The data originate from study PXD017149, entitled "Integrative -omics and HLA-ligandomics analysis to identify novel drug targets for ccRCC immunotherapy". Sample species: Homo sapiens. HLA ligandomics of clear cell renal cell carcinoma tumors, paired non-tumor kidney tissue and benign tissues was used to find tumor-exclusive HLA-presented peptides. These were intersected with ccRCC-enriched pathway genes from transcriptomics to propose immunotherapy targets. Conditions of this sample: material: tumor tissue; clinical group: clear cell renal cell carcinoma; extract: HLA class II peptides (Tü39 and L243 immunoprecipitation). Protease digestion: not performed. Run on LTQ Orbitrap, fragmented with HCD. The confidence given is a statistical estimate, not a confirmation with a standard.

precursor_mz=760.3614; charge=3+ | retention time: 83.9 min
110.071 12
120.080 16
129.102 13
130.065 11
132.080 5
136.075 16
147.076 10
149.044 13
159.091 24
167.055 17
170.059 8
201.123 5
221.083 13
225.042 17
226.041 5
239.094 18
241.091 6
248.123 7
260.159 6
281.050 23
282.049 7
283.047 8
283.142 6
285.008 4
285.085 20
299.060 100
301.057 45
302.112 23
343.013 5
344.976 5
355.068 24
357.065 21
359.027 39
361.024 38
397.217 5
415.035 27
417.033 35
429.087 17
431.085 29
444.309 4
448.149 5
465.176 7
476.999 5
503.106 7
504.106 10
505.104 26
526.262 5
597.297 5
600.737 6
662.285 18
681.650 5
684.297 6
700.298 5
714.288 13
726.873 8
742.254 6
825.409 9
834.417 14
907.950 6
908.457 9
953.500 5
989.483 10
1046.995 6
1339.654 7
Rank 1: WDYFSQLSNNAKEAVEHLQ 98%
Mods: none | Molecular formula: C102H147N27O33 | Theoretical neutral mass: 2278.0655 Da | Matched intensity: 22% | Bonds covered: 12 of 18 | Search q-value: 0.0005 | Organism: Homo sapiens | Neutral mass: 2278.062 Da | Order not fixed by the main ion series: S5-Q6, S8-A11, E13-V15
Fragment annotation:
110.071 12 immonium H
120.080 16 immonium F
129.102 13 unknown
130.065 11 unknown
132.080 5 unknown
136.075 16 immonium Y
147.076 10 y1
149.044 13 unknown
159.091 24 immonium W
167.055 17 unknown
170.059 8 unknown
201.123 5 unknown
221.083 13 unknown
225.042 17 unknown
226.041 5 unknown
239.094 18 unknown
241.091 6 unknown
248.123 7 unknown
260.159 6 y2
281.050 23 unknown
282.049 7 unknown
283.047 8 unknown
283.142 6 unknown
285.008 4 unknown
285.085 20 unknown
299.060 100 unknown
301.057 45 unknown
302.112 23 b2
343.013 5 unknown
344.976 5 unknown
355.068 24 unknown
357.065 21 unknown
359.027 39 unknown
361.024 38 unknown
397.217 5 y3
415.035 27 unknown
417.033 35 unknown
429.087 17 unknown
431.085 29 unknown
444.309 4 unknown
448.149 5 unknown
465.176 7 b3
476.999 5 unknown
503.106 7 unknown
504.106 10 unknown
505.104 26 unknown
526.262 5 y4
597.297 5 unknown
600.737 6 unknown
662.285 18 unknown
681.650 5 unknown
684.297 6 unknown
700.298 5 unknown
714.288 13 unknown
726.873 8 y13 2+
742.254 6 unknown
825.409 9 y7
834.417 14 y15 2+
907.950 6 y16 2+
908.457 9 y16 2+ iso1
953.500 5 y8
989.483 10 y17 2+
1046.995 6 y18 2+
1339.654 7 y12